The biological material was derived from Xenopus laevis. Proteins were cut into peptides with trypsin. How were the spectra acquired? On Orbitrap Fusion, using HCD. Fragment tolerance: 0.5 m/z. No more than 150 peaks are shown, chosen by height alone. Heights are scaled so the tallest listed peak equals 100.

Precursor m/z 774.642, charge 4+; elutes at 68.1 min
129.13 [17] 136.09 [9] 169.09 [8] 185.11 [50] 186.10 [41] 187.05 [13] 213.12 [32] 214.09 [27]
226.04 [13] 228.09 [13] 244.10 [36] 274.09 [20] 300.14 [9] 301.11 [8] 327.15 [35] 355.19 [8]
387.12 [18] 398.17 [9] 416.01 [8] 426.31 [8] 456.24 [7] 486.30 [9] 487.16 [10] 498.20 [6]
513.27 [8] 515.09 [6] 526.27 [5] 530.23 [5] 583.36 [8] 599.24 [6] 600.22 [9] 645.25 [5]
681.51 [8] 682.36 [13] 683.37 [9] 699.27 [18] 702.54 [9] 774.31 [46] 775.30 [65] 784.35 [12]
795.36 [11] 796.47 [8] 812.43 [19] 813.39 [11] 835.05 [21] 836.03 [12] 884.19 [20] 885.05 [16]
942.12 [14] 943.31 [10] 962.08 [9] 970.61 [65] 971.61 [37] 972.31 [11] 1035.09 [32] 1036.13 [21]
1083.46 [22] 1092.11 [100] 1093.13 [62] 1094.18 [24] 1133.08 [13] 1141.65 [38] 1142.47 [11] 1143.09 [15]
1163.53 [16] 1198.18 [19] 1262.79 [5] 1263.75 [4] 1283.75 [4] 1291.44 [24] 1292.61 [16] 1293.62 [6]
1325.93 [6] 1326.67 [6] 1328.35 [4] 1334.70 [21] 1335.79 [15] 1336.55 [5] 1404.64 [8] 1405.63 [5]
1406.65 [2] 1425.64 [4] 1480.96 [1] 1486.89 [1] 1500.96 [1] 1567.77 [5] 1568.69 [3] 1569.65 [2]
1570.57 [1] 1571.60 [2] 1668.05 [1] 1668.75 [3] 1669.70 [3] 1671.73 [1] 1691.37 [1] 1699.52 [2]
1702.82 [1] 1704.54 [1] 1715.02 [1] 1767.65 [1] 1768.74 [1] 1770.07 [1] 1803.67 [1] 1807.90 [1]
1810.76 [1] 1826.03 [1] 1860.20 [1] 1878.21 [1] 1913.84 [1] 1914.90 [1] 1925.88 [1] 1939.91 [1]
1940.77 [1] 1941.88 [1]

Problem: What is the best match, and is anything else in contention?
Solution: VLNVSGELVNEGDVTYIKCSVNGVMCKPK
Certainty: 99%

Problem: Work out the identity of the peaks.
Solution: [(129.13, "y1-H2O"), (136.09, "imm. Y"), (185.11, "a2"), (213.12, "b2"), (226.04, "y2-H2O"), (244.10, "y2"), (327.15, "b3"), (355.19, "y3-NH3"), (426.31, "b4"), (456.24, "b9²⁺"), (513.27, "b5"), (583.36, "y11²⁺"), (682.36, "b7-NH3"), (699.27, "b7"), (795.36, "b8-NH3"), (812.43, "b8"), (813.39, "b8 isotope"), (962.08, "y27³⁺"), (1326.67, "b13"), (1425.64, "b14"), (1941.88, "y18")]

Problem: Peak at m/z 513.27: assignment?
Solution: That's b5 at m/z 513.27, in other words the first 5 residues (VLNVS), charge 1+.

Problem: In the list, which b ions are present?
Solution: b2, b3, b4, b5, b7, b8, b9, b13 and b14.